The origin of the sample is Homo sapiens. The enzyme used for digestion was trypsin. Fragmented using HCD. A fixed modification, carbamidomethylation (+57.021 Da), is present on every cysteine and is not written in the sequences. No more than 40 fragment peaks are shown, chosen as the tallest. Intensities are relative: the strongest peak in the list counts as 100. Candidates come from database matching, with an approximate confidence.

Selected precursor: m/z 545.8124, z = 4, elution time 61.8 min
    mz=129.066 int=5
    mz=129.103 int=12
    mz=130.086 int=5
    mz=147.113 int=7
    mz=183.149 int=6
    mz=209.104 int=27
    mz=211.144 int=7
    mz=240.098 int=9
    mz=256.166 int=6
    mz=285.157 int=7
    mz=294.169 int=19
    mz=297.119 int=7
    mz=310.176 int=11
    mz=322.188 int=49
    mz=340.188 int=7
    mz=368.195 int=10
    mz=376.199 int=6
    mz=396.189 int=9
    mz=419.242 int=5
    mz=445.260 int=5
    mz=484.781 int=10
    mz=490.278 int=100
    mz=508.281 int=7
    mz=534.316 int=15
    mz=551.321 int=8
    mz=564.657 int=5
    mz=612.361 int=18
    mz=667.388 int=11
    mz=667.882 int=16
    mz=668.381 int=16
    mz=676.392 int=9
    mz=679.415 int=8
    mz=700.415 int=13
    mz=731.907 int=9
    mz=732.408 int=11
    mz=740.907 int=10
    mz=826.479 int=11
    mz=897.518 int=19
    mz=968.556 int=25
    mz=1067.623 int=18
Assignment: AHIPAPLEQGVVAAFKQLYK [0.99]
Chemical formula: C103H162N26O26 | Protein match: Tigger transposable element-derived protein 5 (TIGD5, Q53EQ6) | Location: 411-430 | Organism: Homo sapiens | Order not fixed by the main ion series: A1-H2, G10-V11, Q17-L18
Interpreted peaks:
129.103 → y1-H2O
130.086 → y1-NH3
147.113 → y1
183.149 → internal IP-CO
209.104 → b2
211.144 → internal IP
256.166 → internal GVV
285.157 → internal QGV
294.169 → b6++
310.176 → y2
322.188 → b3
340.188 → internal PLE
419.242 → b4
484.781 → y8++
490.278 → b5
508.281 → internal PAPLE
534.316 → y9++
551.321 → y4
612.361 → y11++
667.882 → y12-NH3++
668.381 → y12-NH3++ 13C
676.392 → y12++
679.415 → y5
700.415 → b7
731.907 → y13-H2O++
732.408 → y13-H2O++ 13C
740.907 → y13++
826.479 → y6
897.518 → y7
968.556 → y8
1067.623 → y9